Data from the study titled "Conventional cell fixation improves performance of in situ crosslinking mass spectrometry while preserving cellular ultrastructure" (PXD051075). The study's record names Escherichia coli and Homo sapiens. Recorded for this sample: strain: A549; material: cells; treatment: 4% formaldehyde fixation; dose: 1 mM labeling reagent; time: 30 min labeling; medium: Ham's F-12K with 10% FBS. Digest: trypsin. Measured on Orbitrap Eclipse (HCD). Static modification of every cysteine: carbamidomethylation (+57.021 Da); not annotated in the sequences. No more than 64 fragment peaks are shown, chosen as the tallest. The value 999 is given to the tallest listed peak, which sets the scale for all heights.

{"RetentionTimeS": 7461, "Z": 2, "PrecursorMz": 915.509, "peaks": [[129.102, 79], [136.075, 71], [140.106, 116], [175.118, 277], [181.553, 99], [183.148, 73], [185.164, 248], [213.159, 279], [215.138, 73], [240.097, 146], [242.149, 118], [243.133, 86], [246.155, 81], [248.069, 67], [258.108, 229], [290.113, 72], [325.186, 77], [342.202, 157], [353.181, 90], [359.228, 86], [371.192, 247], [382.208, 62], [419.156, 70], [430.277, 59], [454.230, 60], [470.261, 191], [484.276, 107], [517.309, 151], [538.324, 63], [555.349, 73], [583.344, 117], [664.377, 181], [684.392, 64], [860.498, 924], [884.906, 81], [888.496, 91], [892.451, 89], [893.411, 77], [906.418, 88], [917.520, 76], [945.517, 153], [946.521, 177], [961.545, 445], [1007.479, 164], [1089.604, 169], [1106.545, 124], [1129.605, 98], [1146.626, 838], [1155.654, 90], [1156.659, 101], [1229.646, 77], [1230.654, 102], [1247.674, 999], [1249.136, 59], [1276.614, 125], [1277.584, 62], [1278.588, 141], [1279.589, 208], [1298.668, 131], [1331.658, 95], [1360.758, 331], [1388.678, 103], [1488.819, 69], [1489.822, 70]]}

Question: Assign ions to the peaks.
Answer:
175.12: y1 +R
246.16: y2 +A
430.28: y3 +K[Propionyl]
517.31: y4 +S
664.38: y5 +F
860.50: y7 +PV
961.55: y8 +T
1089.60: y9 +Q
1146.63: y10 +G
1247.67: y11 +T
1360.76: y12 +L
1488.82: y13 +Q
213.16: b2 +VL
342.20: b3 +E
470.26: b4 +Q
583.34: b5 +L
684.39: b6 +T
1129.61: y10-NH3
1230.65: y11-NH3
185.16: a2
555.35: a5
215.14: int LT
240.10: int EQ-H2O
242.15: int QL
243.13: int LE
258.11: int EQ
353.18: int LEQ-H2O
371.19: int LEQ
484.28: int LEQL
1489.82: y13 iso1

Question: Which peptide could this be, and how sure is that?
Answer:
1) VLEQLTGQTPVFSK[Propionyl]AR [highly likely, 90%]

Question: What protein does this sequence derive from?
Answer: Large ribosomal subunit protein uL5 (RPL11, P62913, Homo sapiens), residues 39 to 54.

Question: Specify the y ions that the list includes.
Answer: y1, y2, y3, y4, y5, y7, y8, y9, y10, y11, y12 and y13.

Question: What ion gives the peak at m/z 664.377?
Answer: Peak at m/z 664.377, assigned y5: the last 5 residues (FSKAR), charge 1+.